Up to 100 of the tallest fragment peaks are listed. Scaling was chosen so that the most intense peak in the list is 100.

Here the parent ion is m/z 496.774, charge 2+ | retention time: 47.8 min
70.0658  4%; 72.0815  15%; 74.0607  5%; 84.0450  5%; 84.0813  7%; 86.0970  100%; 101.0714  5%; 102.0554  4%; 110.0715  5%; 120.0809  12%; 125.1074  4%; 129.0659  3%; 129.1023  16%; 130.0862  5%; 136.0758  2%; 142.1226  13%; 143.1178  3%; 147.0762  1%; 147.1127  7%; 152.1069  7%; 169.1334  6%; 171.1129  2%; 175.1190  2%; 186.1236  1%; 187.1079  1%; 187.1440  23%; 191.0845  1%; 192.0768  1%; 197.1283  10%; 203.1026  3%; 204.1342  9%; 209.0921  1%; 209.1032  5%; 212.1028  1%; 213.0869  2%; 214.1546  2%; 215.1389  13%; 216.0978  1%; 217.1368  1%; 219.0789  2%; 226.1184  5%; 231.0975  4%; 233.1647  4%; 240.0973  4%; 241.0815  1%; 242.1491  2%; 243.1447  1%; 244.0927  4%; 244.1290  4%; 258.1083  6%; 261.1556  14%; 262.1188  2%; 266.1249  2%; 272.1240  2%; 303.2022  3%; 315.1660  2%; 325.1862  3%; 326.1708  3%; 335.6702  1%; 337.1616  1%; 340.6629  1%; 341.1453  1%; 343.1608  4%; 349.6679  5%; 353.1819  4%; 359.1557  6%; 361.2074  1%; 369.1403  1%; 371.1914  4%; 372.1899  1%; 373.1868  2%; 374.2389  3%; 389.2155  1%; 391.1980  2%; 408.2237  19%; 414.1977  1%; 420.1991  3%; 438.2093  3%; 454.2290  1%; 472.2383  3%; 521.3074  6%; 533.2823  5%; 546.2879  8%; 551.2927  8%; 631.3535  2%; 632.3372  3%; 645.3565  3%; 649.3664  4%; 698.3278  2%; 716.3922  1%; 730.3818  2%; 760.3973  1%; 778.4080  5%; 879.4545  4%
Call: LTEQIFNK
Assignment confidence: 99%
Runners-up: none close
Share of listed intensity explained: 66% | Bond coverage: 7 of 7
Assigned peaks:
| m/z | ion |
|---|---|
| 74.06 | imm. T |
| 84.05 | imm. E-H2O |
| 84.08 | imm. K-NH3 |
| 86.10 | imm. L/I |
| 101.07 | imm. Q |
| 102.06 | imm. E |
| 120.08 | imm. F |
| 129.10 | y1-H2O |
| 130.09 | y1-NH3 |
| 147.11 | y1 |
| 187.14 | a2 |
| 197.13 | b2-H2O |
| 203.10 | internal TE-CO |
| 213.09 | internal TE-H2O |
| 214.15 | internal QI-CO |
| 215.14 | b2 |
| 231.10 | internal TE |
| 240.10 | internal EQ-H2O |
| 242.15 | internal QI |
| 243.14 | y2-H2O |
| 244.13 | y2-NH3 |
| 258.11 | internal EQ |
| 261.16 | y2 |
| 262.12 | internal FN |
| 325.19 | y5²⁺ |
| 326.17 | b3-H2O |
| 341.15 | internal TEQ-H2O |
| 353.18 | internal EQI-H2O |
| 359.16 | internal TEQ |
| 371.19 | internal EQI |
| 389.22 | internal QIF |
| 391.20 | y3-NH3 |
| 408.22 | y3 |
| 454.23 | b4-H2O |
| 472.24 | b4 |
| 521.31 | y4 |
| 632.34 | y5-NH3 |
| 649.37 | y5 |
| 760.40 | y6-H2O |
| 778.41 | y6 |
| 879.45 | y7 |
Likely interfering peptide: AHGATIM[Oxidation]AAVGDAVGK, 3+, precursor 495.59. Ions: y2 204.13, b2 209.10, b3 266.12, y3 303.20, b4 337.16, y4 374.24, b5 438.21, y6 546.29, b6 551.29, y7 645.36, b7 698.33, y8 716.39

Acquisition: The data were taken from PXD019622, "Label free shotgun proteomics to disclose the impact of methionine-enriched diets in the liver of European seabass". organism=Dicentrarchus labrax. Sample details: material: liver; time: 85 days of feeding. The enzyme used for digestion was trypsin. The instrument used was Q Exactive.